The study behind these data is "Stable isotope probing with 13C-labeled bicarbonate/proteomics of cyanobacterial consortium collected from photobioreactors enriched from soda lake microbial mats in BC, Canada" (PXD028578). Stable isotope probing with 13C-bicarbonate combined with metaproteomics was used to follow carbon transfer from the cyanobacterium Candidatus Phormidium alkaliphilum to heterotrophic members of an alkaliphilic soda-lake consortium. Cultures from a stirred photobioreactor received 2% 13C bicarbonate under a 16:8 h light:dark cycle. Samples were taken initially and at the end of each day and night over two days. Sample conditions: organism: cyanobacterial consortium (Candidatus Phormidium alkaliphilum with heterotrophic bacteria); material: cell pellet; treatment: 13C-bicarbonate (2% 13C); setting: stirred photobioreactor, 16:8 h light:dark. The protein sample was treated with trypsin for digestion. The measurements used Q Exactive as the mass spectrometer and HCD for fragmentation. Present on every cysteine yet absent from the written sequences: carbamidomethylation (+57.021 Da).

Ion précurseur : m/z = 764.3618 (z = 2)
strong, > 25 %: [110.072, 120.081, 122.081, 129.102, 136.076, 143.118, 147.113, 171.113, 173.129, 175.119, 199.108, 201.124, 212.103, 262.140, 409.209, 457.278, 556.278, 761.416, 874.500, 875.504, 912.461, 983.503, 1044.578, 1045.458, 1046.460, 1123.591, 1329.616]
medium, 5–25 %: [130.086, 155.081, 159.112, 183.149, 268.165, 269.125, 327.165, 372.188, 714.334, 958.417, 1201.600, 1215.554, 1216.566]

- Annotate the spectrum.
  120.081 [imm. F], 171.113 [a2], 129.102 [y1-18], 147.113 [y1], 262.140 [y2], 199.108 [b2], 556.278 [y4], 1045.458 [y8], 409.209 [y3], 1329.616 [y11], 269.125 [int. PNG], 1216.566 [y10+i], 1215.554 [y10], 130.086 [y1-17], 958.417 [y7], 372.188 [int. NGLS]

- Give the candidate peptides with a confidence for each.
  TPNGLSSWEFFDK - 99%

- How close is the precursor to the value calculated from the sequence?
  Calculation gives m/z 764.3594, hence an error of +3.2 ppm.

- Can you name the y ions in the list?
  y1, y2, y3, y4, y7, y8, y10 and y11.